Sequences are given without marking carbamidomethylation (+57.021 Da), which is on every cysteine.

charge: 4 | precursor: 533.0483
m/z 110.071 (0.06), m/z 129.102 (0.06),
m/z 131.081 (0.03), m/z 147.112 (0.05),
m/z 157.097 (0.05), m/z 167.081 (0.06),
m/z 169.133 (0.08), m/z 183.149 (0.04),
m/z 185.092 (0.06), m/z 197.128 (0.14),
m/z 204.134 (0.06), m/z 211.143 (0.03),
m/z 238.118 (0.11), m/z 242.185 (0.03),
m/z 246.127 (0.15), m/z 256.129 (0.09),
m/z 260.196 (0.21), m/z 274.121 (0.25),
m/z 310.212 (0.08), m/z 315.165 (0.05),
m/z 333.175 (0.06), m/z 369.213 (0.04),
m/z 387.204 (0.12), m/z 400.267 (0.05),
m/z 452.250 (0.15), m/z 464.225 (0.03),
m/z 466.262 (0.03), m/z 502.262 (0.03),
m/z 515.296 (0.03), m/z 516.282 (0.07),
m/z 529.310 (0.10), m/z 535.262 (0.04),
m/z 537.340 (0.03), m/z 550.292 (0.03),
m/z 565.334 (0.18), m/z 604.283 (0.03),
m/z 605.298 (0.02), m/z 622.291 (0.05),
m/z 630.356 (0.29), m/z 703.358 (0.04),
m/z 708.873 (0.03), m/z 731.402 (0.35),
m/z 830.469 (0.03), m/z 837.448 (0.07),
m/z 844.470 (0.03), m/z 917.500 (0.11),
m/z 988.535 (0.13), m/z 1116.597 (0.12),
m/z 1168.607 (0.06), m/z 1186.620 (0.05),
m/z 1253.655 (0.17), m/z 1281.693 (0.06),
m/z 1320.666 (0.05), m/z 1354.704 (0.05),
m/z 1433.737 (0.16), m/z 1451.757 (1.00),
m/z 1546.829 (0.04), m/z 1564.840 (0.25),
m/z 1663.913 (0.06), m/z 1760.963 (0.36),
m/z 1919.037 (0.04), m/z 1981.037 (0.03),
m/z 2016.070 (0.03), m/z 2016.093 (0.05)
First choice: IPSAPVIPTHQASVTTERPK [0.99]
Formula: C94H157N27O29; Error: +0.0 ppm; Backbone bonds with an ion: 17 of 19; Observed mass: 2128.164 Da; Order not shown by the fragments: S3-A4, R18-P19
Peak assignments:
| m/z | ion |
|---|---|
| 147.11 | y1+ |
| 400.27 | y3+ |
| 529.31 | y4+ |
| 630.36 | y5+ |
| 731.40 | y6+ |
| 830.47 | y7+ |
| 917.50 | y8+ |
| 988.54 | y9+ |
| 1116.60 | y10+ |
| 1253.66 | y11+ |
| 1354.70 | y12+ |
| 1451.76 | y13+ |
| 1564.84 | y14+ |
| 1663.91 | y15+ |
| 1760.96 | y16+ |
| 1919.04 | y18+ |
| 2016.09 | y19+ |
| 211.14 | b2+ |
| 369.21 | b4+ |
| 466.26 | b5+ |
| 565.33 | b6+ |
| 129.10 | y1-H2O+ |
| 550.29 | y10-NH3++ |
| 1433.74 | y13-H2O+ |
| 1546.83 | y14-H2O+ |
| 1281.69 | b13-H2O+ |
| 183.15 | a2+ |
| 537.34 | a6+ |
| 157.10 | int PS-CO |
| 167.08 | int PS-H2O |
| 169.13 | int PV-CO |
| 185.09 | int PS |
| 197.13 | int PV |
| 238.12 | int PSA-H2O |
| 256.13 | int PSA |
| 310.21 | int PVI |
| 452.25 | int PSAPV |
| 464.23 | int PTHQ |
| 535.26 | int PTHQA |
| 622.29 | int PTHQAS |
| 110.07 | imm(H) |

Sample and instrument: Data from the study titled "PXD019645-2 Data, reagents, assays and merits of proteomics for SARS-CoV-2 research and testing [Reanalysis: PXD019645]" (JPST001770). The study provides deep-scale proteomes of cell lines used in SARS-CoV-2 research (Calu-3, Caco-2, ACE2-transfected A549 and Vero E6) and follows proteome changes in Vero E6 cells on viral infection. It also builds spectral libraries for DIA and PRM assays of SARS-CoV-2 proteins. The digest was prepared with trypsin. The data come from Orbitrap Fusion Lumos.